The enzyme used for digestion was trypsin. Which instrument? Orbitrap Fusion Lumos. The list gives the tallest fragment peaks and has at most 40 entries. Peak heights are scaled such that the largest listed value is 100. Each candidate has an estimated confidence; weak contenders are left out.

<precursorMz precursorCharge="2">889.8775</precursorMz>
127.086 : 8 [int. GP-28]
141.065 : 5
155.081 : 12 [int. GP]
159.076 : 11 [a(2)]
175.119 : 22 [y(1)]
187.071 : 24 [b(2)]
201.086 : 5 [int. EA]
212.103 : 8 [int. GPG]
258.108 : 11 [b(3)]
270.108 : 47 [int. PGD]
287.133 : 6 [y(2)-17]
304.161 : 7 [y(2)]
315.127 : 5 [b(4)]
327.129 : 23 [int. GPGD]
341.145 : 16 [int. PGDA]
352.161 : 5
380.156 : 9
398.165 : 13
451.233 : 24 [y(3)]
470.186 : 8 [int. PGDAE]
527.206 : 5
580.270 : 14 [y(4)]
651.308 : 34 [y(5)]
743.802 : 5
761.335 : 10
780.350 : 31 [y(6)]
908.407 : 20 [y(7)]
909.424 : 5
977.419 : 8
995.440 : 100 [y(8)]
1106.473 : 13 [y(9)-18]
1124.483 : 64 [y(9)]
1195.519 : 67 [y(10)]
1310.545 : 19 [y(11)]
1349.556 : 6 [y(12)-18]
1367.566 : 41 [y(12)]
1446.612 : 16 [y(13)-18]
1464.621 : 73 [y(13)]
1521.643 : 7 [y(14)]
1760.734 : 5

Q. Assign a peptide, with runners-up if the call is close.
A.
1. GEAGPGDAESQEAEFER	very strong, 99%

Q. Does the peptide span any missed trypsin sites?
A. No missed cleavages.

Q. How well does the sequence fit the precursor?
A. m/z calculated: 889.8768. Resulting error: +0.8 ppm.

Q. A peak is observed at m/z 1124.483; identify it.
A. Peak at m/z 1124.483, assigned y(9): the last 9 residues (ESQEAEFER), charge 1+.